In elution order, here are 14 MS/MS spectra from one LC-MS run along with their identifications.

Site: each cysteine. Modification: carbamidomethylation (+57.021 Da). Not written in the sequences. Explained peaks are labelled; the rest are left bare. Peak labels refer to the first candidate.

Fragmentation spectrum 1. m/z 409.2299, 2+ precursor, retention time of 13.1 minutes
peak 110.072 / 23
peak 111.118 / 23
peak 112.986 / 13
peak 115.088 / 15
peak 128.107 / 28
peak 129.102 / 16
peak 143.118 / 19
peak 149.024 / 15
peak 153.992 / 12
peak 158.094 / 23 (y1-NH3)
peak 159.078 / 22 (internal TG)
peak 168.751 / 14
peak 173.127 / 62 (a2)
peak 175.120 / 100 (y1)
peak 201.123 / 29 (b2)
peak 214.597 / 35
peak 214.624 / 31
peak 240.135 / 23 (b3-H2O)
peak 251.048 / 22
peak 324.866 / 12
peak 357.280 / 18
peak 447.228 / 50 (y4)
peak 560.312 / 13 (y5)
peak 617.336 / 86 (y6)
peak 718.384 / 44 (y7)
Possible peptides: {"VTGLSGQR": 0.99}

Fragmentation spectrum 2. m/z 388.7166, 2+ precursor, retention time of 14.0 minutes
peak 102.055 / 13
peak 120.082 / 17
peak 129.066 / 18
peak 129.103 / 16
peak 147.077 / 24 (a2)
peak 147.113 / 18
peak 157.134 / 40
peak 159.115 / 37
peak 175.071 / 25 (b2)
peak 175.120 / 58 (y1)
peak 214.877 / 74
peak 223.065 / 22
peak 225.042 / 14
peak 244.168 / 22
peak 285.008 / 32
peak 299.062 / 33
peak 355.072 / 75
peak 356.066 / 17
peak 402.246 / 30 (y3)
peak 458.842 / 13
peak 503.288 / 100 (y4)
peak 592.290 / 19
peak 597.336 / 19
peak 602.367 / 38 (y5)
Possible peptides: {"SSVTLNR": 0.95}

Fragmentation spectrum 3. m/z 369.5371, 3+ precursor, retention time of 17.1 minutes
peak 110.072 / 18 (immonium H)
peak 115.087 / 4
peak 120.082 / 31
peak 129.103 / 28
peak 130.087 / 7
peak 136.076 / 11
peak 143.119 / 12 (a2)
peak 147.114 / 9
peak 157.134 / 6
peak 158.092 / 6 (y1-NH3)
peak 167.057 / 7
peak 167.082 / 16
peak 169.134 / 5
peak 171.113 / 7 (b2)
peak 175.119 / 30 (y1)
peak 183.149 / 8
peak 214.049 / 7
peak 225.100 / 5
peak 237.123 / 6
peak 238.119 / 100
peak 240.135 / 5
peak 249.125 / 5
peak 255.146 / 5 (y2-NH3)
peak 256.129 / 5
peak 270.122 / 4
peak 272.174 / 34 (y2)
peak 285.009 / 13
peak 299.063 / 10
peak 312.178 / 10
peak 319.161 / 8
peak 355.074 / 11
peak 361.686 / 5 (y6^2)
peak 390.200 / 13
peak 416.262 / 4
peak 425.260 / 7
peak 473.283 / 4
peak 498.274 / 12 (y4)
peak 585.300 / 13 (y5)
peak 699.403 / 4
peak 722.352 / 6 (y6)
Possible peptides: {"LGLTHSPEPR": 0.99}

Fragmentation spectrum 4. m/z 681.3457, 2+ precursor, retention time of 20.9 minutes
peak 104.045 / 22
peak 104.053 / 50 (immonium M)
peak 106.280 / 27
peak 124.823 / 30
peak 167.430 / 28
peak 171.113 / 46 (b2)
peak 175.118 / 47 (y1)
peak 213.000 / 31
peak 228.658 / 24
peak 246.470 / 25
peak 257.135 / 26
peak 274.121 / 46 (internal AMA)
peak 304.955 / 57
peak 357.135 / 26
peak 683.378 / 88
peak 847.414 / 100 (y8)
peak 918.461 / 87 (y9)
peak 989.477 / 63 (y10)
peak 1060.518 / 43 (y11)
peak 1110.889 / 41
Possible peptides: {"VAMAAAGTTANVER": 0.90}

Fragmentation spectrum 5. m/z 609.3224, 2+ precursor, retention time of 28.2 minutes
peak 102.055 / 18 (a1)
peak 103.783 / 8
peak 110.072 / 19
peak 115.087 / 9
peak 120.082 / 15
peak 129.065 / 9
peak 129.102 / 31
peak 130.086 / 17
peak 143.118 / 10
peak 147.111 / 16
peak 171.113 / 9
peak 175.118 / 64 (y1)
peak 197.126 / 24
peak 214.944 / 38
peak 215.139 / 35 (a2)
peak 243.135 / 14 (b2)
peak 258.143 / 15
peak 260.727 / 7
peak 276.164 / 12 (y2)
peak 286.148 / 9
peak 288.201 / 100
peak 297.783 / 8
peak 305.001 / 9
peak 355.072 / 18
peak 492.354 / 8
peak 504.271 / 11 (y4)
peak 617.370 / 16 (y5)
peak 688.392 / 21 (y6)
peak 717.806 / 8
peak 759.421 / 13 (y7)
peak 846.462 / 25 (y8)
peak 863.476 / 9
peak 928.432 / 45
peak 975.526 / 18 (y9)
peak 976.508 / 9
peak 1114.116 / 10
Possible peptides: {"ELESAAIVETR": 0.99}

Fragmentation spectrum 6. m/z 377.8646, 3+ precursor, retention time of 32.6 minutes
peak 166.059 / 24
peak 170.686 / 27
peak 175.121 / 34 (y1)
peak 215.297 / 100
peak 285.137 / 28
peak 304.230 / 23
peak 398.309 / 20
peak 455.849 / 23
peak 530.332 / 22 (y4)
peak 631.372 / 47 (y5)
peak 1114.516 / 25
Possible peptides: {"TDFHTEILR": 0.90}

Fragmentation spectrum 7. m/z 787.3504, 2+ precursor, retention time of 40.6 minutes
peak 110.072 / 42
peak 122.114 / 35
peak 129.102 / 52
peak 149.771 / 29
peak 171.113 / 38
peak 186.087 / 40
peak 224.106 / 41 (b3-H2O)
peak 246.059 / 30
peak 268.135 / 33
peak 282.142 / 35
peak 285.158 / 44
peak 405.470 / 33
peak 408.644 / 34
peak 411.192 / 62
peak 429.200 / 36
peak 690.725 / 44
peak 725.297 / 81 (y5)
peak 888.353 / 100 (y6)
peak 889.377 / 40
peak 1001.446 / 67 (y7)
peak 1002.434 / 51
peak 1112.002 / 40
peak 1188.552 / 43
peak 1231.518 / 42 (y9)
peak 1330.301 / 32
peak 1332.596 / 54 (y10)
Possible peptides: {"GSPTTELYFENCR": 0.90}

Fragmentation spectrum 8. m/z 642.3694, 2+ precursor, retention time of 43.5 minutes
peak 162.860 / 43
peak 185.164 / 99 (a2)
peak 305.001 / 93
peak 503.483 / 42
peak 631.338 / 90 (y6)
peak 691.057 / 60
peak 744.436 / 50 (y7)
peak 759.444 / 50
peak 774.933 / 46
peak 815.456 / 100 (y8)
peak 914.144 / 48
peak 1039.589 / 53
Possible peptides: {"LVQQAIGDQLAK": 0.90}

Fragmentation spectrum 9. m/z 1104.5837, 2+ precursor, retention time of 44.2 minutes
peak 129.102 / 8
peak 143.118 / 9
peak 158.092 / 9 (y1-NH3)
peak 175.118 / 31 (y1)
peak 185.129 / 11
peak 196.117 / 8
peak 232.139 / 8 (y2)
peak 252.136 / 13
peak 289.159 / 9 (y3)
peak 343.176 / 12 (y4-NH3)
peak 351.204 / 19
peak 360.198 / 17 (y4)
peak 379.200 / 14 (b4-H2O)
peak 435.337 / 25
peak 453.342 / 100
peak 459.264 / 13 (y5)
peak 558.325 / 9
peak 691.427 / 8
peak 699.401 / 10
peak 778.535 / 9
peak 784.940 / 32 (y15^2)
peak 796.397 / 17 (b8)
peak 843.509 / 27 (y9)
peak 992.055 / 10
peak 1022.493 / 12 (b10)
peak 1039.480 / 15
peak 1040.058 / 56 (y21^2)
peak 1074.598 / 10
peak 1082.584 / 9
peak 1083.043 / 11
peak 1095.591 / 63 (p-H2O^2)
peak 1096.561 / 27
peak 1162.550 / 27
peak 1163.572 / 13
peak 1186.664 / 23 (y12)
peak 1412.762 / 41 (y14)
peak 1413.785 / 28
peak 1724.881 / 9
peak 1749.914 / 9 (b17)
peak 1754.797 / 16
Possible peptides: {"EPAVAGDRPELTEATIVVAGGR": 0.90}

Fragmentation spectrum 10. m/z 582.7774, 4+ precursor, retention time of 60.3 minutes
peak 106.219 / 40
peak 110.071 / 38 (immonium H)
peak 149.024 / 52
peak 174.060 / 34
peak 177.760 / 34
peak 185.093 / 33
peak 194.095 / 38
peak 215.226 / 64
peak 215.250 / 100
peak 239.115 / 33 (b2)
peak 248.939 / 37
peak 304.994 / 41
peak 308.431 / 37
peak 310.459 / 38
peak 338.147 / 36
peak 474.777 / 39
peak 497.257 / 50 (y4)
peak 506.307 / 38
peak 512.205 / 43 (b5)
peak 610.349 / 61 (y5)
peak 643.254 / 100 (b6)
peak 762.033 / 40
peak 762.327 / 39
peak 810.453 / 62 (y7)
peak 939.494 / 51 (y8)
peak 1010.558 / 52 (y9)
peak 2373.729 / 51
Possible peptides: {"THADSMVSSATTEAESILNHAR": 0.90}

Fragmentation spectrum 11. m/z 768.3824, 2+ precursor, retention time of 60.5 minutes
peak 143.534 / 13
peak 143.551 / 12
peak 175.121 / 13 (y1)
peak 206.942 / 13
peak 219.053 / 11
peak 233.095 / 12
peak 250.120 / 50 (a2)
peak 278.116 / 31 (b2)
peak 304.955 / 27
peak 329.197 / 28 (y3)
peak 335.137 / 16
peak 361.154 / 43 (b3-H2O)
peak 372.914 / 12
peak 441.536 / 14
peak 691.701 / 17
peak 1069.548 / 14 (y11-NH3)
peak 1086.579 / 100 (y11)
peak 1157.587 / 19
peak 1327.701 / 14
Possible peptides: {"NYTAPGGGQFTLPGR": 0.90}

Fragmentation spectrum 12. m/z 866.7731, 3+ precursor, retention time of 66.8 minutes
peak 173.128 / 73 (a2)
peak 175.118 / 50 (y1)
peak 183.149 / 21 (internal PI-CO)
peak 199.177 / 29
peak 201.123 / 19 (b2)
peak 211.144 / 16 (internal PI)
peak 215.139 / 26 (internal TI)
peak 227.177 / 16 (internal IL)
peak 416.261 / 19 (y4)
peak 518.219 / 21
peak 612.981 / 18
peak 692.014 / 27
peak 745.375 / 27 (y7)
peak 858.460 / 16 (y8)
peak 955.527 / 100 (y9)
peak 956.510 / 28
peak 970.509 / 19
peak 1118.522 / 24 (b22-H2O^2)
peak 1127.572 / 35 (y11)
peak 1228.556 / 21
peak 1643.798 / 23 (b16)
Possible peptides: {"TVDYIEAHGTGTILGDPIEAEALGR": 0.90}

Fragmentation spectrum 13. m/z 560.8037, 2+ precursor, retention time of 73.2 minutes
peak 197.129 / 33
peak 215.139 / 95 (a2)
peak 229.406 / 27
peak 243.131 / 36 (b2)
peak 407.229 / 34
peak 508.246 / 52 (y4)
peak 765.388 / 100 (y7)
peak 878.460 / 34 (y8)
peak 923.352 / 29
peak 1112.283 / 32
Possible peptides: {"ELLSAVFEGR": 0.90}

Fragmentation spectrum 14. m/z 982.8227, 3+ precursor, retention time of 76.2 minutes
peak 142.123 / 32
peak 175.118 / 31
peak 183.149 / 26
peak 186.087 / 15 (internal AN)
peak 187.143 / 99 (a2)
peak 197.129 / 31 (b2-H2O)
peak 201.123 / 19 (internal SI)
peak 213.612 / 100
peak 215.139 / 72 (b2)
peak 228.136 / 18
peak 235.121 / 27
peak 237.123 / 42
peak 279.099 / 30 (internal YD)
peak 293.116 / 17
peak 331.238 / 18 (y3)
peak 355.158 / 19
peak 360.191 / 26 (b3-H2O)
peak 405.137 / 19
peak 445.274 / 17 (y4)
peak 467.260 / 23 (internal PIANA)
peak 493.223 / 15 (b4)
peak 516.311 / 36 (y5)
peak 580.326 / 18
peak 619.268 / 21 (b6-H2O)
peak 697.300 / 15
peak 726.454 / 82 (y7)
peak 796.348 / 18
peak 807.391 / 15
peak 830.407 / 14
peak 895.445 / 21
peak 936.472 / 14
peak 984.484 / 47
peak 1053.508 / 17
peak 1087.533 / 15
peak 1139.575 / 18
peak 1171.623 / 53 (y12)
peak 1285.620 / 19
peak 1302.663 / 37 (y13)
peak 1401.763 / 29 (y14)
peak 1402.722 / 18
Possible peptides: {"ITYDGSIADEPHFVVMGGTTEPIANALK": 0.90}

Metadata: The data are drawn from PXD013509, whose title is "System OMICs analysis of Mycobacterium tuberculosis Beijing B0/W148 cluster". Source organism: Mycobacterium tuberculosis. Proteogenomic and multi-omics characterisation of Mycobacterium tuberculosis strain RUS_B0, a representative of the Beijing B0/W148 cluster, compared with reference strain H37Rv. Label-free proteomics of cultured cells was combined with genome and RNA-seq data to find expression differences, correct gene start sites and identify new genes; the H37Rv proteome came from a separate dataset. Experimental condition: material: cells; medium: Middlebrook 7H9 with OADC; extract: whole-cell lysate, in-gel trypsin digest. Cleavage enzyme: trypsin. Instrument: Q Exactive.